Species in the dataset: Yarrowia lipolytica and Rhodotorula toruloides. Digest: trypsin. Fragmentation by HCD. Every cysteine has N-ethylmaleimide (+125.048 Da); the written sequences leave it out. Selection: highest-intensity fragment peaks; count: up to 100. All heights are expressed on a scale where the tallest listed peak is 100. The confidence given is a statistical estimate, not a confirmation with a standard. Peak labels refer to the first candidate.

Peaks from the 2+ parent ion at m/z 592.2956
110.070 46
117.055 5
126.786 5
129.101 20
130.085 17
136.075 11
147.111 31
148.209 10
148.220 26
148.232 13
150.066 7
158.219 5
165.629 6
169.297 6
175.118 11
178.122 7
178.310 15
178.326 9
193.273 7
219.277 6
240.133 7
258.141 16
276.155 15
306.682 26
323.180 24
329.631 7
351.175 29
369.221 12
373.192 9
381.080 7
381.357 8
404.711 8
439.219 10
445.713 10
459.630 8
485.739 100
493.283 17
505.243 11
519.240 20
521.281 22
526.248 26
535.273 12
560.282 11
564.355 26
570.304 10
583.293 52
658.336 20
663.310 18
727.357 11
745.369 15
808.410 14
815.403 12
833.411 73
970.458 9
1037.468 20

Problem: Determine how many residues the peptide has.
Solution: It has 11 residues.

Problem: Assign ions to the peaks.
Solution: 147.111 y1, 276.155 y2, 439.219 y3, 526.248 y4, 663.310 y5, 833.411 y7, 970.458 y8, 485.739 y8++, 535.273 y9++, 351.175 b4, 521.281 b6, 658.336 b7, 745.369 b8, 373.192 b8++, 1037.468 b10, 519.240 b10++, 129.101 y1-H2O, 130.085 y1-NH3, 258.141 y2-H2O, 815.403 y7-H2O, 727.357 b8-H2O, 445.713 b9-H2O++, 323.180 a4, 493.283 a6, 583.293 precursor-H2O++, 110.070 imm H, 136.075 imm Y

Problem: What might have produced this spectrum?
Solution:
1. GGVHGLHSYEK	99%